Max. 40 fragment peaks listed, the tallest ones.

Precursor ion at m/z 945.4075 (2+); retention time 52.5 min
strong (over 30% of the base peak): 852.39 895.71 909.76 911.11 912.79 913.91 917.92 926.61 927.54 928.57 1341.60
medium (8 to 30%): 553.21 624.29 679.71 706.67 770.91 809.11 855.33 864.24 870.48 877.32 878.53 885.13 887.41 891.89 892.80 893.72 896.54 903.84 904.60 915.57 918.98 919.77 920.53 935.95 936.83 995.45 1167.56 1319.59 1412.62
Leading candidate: DAYQAN[Deamidated]GGGANM[Oxidation]VASGFSR - 0.85; or DAYQANGGGAN[Deamidated]M[Oxidation]VASGFSR - 0.10
Localization is not certain.
Calculated monoisotopic mass: 1888.8010 Da; Error: -0.3 ppm; Residues whose order the peaks leave open: D1-A2, N6-N11, S15-R19
Annotated peaks, assuming the first: y5 = 553.21 | y6 = 624.29 | y8 = 870.48 | y14 = 1341.60 | y15 = 1412.62 | y16 2+ = 770.91 | y17 2+ = 852.39 | b12 = 1167.56 | b14-H2O = 1319.59

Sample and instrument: The protease used was trypsin. How were the ions fragmented? By CID. Low-resolution MS/MS; allow 0.5 m/z on fragment masses.